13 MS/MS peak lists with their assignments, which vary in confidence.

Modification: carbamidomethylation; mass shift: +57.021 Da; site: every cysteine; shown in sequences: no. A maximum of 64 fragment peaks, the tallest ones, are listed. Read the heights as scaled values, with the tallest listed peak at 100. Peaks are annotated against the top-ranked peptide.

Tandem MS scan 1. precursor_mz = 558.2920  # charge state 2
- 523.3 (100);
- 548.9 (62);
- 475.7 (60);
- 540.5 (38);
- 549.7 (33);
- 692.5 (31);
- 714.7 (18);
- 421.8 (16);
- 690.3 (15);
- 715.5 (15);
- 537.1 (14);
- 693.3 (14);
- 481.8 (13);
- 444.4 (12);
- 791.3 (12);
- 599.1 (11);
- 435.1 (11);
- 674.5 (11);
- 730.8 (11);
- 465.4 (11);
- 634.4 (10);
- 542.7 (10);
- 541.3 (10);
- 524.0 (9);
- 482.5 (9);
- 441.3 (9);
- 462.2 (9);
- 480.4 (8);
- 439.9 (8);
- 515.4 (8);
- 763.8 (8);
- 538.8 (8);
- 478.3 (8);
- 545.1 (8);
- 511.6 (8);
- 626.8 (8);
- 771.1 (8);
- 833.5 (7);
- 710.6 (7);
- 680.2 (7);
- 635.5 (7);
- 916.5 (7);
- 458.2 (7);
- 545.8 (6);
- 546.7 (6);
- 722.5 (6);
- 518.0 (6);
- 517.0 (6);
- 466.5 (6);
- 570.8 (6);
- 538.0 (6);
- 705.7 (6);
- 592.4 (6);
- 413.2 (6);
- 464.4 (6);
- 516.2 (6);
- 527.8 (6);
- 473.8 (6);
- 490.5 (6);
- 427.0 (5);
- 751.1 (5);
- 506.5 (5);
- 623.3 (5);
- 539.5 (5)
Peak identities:
444.4 y4
523.3 b5-H2O
548.9 precursor-H2O 2+
674.5 y6
Matches:
1. SQEPVMLPSK (25%)

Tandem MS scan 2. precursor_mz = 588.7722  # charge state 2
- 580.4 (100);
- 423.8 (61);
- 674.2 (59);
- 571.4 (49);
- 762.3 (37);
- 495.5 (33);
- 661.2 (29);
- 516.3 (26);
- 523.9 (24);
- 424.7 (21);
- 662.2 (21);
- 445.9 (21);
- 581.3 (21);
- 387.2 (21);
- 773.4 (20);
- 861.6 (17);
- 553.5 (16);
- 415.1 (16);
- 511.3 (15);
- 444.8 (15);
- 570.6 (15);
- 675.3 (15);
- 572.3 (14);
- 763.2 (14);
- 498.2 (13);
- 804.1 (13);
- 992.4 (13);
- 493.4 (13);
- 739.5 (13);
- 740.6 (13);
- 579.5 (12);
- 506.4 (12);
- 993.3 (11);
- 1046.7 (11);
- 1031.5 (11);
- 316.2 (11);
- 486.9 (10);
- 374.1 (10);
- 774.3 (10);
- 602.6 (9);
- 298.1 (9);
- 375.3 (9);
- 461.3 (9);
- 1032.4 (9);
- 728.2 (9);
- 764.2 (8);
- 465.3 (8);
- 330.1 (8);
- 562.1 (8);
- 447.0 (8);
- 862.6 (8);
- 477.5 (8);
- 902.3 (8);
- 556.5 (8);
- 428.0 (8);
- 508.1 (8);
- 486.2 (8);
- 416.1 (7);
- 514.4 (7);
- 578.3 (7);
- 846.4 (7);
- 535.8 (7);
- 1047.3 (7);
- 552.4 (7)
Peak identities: -
Matches: no peptide assigned

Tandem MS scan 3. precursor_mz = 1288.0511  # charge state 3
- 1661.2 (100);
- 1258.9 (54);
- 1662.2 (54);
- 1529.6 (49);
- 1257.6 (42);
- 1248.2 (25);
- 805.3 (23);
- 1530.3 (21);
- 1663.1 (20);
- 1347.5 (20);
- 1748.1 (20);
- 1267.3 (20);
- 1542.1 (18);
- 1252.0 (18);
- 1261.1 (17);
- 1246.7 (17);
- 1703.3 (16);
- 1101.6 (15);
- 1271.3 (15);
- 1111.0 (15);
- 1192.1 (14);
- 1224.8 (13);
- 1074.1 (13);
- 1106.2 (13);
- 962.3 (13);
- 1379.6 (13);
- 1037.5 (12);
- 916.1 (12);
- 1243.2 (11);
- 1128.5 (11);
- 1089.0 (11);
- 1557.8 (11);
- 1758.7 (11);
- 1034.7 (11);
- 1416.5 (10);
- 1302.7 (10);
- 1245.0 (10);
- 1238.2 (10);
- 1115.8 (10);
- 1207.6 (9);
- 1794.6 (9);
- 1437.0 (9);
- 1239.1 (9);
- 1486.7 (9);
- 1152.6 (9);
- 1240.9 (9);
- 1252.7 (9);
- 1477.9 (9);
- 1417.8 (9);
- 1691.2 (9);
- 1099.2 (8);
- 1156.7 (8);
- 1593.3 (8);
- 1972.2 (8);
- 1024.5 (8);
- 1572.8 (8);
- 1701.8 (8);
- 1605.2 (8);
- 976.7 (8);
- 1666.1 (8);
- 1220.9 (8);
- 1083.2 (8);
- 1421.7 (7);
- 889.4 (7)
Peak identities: -
Matches: unknown

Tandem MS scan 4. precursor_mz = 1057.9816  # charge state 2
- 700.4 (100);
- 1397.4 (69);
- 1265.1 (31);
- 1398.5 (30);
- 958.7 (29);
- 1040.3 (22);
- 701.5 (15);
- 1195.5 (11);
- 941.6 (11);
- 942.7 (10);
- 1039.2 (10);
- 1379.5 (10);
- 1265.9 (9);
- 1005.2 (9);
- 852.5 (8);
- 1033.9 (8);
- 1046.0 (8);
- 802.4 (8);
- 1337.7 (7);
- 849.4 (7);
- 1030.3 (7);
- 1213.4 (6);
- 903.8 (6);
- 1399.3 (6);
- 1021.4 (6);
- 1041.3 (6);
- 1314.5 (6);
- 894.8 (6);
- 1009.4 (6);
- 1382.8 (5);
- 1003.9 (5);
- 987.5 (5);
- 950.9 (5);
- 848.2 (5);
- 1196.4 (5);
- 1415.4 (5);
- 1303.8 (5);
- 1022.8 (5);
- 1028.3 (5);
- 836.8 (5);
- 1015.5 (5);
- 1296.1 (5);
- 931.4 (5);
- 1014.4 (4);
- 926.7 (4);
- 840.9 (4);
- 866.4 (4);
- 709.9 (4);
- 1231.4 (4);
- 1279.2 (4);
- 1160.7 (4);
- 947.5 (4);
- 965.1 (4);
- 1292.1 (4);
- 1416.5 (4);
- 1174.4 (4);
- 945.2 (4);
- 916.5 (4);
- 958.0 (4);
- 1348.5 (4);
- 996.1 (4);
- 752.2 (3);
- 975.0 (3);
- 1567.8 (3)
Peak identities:
700.4 y6
701.5 y6 iso1
752.2 b7
1009.4 b10-H2O
1195.5 b12-H2O
1196.4 b12-H2O iso1
1213.4 b12
1314.5 b13
1397.4 b14-H2O
1398.5 b14-H2O iso1
Matches:
1. [+42.0106]-VDSSSSM[+15.9949]STSSVTTPPSPFR (90%)
Molecular formula: C87H139N23O36S; Backbone bonds with an ion: 4 of 19; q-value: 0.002

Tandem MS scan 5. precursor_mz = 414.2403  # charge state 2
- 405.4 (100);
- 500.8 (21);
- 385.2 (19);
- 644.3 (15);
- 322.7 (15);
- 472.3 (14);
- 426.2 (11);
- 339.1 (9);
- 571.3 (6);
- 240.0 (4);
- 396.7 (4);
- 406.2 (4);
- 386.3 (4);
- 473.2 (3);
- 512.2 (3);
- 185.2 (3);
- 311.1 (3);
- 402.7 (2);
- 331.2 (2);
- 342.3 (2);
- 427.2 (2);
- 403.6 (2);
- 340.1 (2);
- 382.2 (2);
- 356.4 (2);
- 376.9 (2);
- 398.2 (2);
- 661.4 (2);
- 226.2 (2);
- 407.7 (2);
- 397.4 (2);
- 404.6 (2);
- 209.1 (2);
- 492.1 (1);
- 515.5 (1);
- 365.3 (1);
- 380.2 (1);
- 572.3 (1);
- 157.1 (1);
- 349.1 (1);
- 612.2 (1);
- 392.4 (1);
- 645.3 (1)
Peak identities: -
Matches: unknown

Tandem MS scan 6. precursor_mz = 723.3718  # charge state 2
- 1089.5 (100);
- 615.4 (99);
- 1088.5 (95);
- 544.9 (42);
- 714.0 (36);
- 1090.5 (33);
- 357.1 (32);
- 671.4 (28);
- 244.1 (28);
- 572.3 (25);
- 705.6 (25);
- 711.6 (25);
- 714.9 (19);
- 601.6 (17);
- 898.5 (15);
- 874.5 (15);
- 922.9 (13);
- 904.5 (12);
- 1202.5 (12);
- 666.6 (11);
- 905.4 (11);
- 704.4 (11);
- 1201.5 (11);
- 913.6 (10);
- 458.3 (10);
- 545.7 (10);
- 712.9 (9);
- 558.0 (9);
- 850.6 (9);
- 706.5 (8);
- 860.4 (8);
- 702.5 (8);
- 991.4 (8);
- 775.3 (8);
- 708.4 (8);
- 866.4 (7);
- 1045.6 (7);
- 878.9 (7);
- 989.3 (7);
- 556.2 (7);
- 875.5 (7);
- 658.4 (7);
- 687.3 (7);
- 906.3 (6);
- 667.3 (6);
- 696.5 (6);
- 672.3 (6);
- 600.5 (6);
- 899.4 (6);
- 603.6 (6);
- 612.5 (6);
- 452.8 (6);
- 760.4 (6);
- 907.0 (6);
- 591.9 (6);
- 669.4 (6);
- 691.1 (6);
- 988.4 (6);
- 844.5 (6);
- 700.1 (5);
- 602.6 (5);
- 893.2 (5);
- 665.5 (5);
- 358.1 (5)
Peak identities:
244.1 y2-H2O
458.3 y4
558.0 y10-H2O 2+
572.3 y5
615.4 y11 2+
671.4 y6
672.3 y6 iso1
714.0 precursor-H2O 2+
775.3 b7
874.5 b8
875.5 b8 iso1
898.5 y8
899.4 y8 iso1
988.4 b9
1045.6 y9
Matches:
1. DTPSFNLVNPVSR (85%)
Molecular formula: C63H100N18O21; Backbone bonds with an ion: 6 of 12; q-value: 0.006

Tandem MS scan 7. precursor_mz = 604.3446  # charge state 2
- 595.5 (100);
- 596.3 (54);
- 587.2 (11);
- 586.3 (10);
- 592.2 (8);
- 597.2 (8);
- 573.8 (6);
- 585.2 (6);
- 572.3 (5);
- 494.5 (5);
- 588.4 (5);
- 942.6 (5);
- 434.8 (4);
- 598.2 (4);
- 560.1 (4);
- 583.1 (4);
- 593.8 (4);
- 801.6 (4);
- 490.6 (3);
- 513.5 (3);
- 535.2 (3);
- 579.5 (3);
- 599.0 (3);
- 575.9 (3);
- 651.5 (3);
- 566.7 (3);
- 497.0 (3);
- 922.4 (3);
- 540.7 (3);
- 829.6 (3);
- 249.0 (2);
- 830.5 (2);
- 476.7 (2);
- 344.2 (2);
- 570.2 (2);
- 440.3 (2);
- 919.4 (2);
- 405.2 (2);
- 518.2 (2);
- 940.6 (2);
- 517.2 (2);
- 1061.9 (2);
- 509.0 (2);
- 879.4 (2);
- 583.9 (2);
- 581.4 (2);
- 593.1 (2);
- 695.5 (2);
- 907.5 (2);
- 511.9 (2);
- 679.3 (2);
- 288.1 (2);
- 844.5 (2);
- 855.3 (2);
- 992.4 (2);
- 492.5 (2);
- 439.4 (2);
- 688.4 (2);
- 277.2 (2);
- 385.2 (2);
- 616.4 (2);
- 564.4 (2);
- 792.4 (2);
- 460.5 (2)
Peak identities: -
Matches: unknown

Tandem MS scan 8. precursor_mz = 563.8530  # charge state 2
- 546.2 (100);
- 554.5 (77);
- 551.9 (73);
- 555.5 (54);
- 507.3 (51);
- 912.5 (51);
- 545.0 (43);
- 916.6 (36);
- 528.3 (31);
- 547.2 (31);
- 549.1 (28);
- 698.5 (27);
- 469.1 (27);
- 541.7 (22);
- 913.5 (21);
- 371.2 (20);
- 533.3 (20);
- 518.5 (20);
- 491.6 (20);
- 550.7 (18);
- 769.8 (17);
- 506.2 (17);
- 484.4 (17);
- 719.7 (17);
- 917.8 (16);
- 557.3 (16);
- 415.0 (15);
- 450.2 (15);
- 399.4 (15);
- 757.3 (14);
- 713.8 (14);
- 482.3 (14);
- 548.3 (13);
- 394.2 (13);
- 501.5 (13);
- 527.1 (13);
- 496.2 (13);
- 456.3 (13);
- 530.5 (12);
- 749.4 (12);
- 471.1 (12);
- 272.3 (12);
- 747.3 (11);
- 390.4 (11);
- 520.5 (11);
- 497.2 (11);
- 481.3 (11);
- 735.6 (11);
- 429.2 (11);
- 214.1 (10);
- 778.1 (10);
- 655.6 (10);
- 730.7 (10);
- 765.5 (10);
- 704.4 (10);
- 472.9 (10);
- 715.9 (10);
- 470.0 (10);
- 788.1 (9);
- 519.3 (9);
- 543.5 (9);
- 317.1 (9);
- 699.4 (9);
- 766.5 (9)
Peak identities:
272.3 y2
371.2 y3
429.2 b4
484.4 y4
507.3 y9 2+
554.5 precursor-H2O 2+
698.5 y6
699.4 y6 iso1
916.6 y8
917.8 y8 iso1
Matches:
1. LPFATLIVPR (95%)
Molecular formula: C55H91N13O12; Backbone bonds with an ion: 6 of 9; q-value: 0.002

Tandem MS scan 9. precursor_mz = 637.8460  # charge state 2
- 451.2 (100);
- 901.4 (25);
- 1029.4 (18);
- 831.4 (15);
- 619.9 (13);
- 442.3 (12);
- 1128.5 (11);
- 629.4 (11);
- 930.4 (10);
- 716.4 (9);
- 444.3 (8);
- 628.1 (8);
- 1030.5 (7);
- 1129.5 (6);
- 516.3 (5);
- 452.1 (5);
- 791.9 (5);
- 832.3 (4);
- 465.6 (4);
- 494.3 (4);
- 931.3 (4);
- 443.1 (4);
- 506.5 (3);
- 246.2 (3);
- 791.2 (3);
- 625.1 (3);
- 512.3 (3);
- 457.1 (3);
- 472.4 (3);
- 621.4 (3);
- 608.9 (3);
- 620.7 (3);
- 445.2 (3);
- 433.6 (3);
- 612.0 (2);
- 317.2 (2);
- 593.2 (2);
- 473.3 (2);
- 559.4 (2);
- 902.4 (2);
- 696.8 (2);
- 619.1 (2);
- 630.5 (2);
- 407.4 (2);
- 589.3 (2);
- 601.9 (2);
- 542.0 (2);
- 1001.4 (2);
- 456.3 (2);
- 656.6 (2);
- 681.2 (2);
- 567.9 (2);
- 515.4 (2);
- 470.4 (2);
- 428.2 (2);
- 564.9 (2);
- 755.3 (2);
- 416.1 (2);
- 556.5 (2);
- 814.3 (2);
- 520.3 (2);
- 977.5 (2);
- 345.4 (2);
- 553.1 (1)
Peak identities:
246.2 y2
444.3 y4
445.2 y4 iso1
559.4 y5
716.4 b6
831.4 b7
832.3 b7 iso1
930.4 b8
931.3 b8 iso1
1029.4 b9
1030.5 b9 iso1
1128.5 b10
1129.5 b10 iso1
Matches:
1. RFNSPNDVVVK (80%)

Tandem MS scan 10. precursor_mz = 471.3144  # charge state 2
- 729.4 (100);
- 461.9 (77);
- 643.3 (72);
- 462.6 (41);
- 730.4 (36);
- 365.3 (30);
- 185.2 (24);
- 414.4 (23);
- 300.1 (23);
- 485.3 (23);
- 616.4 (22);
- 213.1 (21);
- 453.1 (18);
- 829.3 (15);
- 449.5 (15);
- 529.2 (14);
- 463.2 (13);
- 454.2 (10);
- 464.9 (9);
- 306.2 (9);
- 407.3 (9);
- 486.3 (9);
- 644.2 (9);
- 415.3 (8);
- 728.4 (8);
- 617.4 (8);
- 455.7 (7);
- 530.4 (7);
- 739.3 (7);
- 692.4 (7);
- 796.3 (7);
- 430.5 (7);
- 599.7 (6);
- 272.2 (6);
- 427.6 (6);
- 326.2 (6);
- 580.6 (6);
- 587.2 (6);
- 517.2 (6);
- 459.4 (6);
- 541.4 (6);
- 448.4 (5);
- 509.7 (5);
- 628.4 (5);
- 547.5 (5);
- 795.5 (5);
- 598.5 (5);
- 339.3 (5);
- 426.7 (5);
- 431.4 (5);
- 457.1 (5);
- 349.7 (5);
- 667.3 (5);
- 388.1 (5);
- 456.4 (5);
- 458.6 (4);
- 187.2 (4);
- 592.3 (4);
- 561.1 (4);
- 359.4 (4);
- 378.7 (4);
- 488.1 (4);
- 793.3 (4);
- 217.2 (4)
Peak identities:
185.2 a2
213.1 b2
326.2 b3
365.3 y6 2+
457.1 b4
461.9 precursor-H2O 2+
485.3 y4
486.3 y4 iso1
616.4 y5
617.4 y5 iso1
667.3 b6
729.4 y6
730.4 y6 iso1
795.5 b7
Matches:
1. LVIMPIKK (95%)
Molecular formula: C45H84N10O9S; Backbone bonds with an ion: 5 of 7; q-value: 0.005

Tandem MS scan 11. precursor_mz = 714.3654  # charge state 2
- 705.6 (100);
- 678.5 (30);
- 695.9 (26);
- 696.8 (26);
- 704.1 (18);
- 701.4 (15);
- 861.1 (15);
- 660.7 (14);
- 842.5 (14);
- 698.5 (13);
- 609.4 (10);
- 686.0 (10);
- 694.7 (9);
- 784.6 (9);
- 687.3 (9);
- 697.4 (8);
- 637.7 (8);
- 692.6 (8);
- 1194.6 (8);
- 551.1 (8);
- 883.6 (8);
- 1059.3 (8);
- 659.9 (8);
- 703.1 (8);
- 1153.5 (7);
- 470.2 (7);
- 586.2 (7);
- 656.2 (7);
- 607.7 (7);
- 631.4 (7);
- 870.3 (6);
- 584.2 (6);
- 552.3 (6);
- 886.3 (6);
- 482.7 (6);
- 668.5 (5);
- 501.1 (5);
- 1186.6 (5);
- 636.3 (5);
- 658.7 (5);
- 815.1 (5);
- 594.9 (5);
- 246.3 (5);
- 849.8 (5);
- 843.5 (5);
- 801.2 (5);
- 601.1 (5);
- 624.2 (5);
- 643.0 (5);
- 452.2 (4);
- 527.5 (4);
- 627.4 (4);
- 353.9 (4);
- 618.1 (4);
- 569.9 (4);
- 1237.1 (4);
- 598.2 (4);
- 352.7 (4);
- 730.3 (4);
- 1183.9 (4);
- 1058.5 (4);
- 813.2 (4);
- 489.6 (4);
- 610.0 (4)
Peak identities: -
Matches: no confident match

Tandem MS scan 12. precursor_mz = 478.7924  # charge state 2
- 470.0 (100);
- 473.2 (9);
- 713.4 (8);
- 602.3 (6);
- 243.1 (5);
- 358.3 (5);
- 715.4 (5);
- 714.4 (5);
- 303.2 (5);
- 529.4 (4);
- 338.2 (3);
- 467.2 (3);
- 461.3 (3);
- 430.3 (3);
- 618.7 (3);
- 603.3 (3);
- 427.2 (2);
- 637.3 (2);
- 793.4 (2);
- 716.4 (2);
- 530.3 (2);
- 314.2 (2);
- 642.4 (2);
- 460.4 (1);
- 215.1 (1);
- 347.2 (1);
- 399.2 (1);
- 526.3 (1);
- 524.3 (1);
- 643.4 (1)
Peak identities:
303.2 y3
338.2 b3-NH3
358.3 y7 2+
467.2 b4-NH3
470.0 precursor-H2O 2+
473.2 y5
602.3 y6
603.3 y6 iso1
715.4 y7
716.4 y7 iso1
Matches:
1. QLLEGLGVK (95%)
Molecular formula: C43H77N11O13; Backbone bonds with an ion: 4 of 8; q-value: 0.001

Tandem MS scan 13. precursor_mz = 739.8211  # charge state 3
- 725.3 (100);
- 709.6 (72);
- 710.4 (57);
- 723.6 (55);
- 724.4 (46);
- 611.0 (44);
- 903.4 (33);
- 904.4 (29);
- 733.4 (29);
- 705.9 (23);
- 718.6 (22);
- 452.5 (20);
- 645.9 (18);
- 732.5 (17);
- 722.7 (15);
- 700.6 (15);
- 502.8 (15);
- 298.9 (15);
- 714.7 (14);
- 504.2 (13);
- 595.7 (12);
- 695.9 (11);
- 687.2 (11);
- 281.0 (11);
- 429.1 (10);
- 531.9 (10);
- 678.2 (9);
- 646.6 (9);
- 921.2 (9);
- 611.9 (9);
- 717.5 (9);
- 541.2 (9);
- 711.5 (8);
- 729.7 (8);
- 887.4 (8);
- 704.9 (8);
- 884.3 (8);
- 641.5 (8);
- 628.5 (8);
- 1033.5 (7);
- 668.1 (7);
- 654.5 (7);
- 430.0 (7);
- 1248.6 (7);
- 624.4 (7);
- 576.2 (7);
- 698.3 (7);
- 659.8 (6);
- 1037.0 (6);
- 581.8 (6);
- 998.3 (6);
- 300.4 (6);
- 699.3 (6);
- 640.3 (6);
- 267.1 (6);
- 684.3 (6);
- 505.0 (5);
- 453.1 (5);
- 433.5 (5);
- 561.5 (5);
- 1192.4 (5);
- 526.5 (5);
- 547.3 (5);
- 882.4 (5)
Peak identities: -
Matches: unknown

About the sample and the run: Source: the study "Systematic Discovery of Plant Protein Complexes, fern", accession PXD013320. The origin of the sample is Ceratopteris richardii. Digest: trypsin. Acquired on Orbitrap Fusion. The fragment scans are low resolution (about ±0.5 m/z).